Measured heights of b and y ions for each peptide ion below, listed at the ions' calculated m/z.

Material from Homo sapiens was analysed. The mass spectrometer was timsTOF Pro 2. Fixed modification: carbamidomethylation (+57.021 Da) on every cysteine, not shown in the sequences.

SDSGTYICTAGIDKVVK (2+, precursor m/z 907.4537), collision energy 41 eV
246.181	73	y2
290.098	100	b3
345.250	78	y3
448.167	57	b5
473.345	53	y4
588.372	42	y5
611.231	51	b6
701.456	44	y6
724.315	52	b7
758.477	77	y7
829.514	25	y8
884.345	46	b8
930.562	57	y9
1056.430	29	b10
1090.593	87	y10
1113.452	56	b11
1203.677	63	y11
1366.740	53	y12
1469.658	28	b14

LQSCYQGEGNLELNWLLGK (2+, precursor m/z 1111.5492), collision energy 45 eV
317.218	84	y3
329.182	23	b3
430.302	20	y4
652.276	46	b5
730.425	100	y6
972.551	38	y8
1137.463	50	b10
1256.700	64	y11

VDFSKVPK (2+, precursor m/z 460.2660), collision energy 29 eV
215.103	22	b2
244.166	47	y2
343.234	31	y3
362.171	12	b3
471.329	22	y4
558.361	93	y5
577.298	100	b5
676.366	47	b6
705.429	28	y6
820.456	22	y7

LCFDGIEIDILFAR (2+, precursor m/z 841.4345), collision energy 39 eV
393.224	91	y3
506.309	95	y4
536.217	51	b4
593.239	51	b5
619.393	40	y5
706.323	43	b6
734.420	15	y6
847.504	31	y7
976.546	15	y8
1146.652	32	y10
1261.679	100	y11
1408.747	18	y12

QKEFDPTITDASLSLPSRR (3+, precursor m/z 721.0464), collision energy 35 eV
358.214	24	y6^2
386.203	20	b3
480.245	18	b8^2
493.791	38	y9^2
515.305	29	y4
533.272	6	b4
551.304	13	y10^2
601.828	33	y11^2
648.299	24	b5
708.894	29	y13^2
715.421	7	y6
757.420	100	y14^2
814.934	25	y15^2
828.505	7	y7
888.468	33	y16^2
952.989	49	y17^2
986.574	29	y9
1017.037	30	y18^2

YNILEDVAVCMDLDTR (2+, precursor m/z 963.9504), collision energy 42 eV
276.167	81	y2
278.114	88	b2
391.194	100	y3
391.198	75	b3
504.278	56	y4
504.282	81	b4
750.345	71	y6
910.376	79	y7
918.457	19	b8
1009.444	21	y8
1080.481	67	y9
1294.577	50	y11
1423.619	23	y12
1423.623	21	b12

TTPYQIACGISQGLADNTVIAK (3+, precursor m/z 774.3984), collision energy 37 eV
331.234	67	y3
430.302	43	y4
463.219	19	b4
591.277	37	b5
645.393	100	y6
704.361	33	b6
760.420	16	y7
775.398	81	b7
809.417	84	y16^2
831.457	34	y8
935.429	31	b8
944.541	84	y9
1001.563	54	y10
1060.046	15	y20^2
1129.621	18	y11
1216.653	42	y12
1377.647	16	b13

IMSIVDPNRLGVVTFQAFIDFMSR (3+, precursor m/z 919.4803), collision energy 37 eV
332.164	38	b3
393.191	100	y3
445.248	38	b4
540.260	92	y4
544.316	67	b5
557.771	87	y9^2
598.826	67	b11^2
631.305	46	y10^2
648.361	89	b12^2
655.287	16	y5
659.343	98	b6
681.829	51	y11^2
697.895	49	b13^2
748.419	71	b14^2
768.371	18	y6
821.953	51	b15^2
885.982	100	b16^2
915.439	79	y7
921.501	66	b17^2
986.476	64	y8
995.035	16	b18^2
1049.549	56	y18^2
1051.577	49	b19^2
1107.062	84	y19^2
1114.535	18	y9
1156.596	57	y20^2
1196.646	18	b11
1213.138	89	y21^2
1256.655	38	y22^2
1261.603	46	y10
1322.175	64	y23^2
1362.651	85	y11
1394.782	85	b13
1461.719	34	y12

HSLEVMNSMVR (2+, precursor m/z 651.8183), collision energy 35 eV
492.260	41	y4
566.293	76	b5
606.303	45	y5
898.409	26	b8
965.454	28	y8
1078.538	45	y9
1165.570	100	y10

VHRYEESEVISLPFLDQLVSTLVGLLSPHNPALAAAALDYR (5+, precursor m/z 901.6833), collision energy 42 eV
338.182	62	y2
451.212	78	b7^2
453.209	45	y3
515.733	88	b8^2
565.267	31	b9^2
621.809	94	b10^2
637.330	19	y5
665.325	32	b11^2
691.862	14	y13^2
708.367	69	y6
740.389	14	y14^2
783.905	13	y15^2
843.928	71	b14^2
896.989	40	y17^2
900.470	39	b15^2
925.500	86	y18^2
975.034	27	y19^2
1030.459	17	b8
1031.576	13	y20^2
1078.555	13	b18^2
1125.616	38	y22^2
1129.527	51	b9
1131.616	100	y11
1171.605	58	b20^2
1175.150	42	y23^2
1231.692	60	y24^2
1242.611	27	b10
1245.659	31	y12
1442.727	60	b12

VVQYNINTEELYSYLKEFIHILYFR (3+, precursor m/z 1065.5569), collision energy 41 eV
327.203	72	b3
485.251	20	y3
490.266	100	b4
604.309	16	b5
717.393	83	b6
848.478	74	y6
932.484	14	b8
1061.526	30	b9
1067.572	33	y16^2
1117.554	28	b18^2
1132.094	74	y17^2
1182.617	57	y18^2
1237.673	14	y9
1239.639	38	y19^2
1296.181	16	y20^2
1353.202	33	y21^2
1434.734	62	y22^2
1437.242	66	b23^2
1498.763	32	y23^2

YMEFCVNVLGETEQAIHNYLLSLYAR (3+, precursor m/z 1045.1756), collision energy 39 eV
295.111	44	b2
424.154	83	b3
625.338	23	y10^2
830.321	48	b6
989.505	81	y17^2
1043.432	50	b8
1046.047	100	y18^2
1152.603	23	y20^2
1156.517	23	b9
1282.152	85	y22^2
1355.687	44	y23^2
1443.628	81	b12

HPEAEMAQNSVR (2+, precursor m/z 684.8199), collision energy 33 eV
235.119	64	b2
364.162	32	b3
564.241	26	b5
603.321	26	y5
674.358	29	y6
695.282	59	b6
805.398	27	y7
934.441	100	y8
1005.478	12	y9
1134.521	69	y10
1231.574	35	y11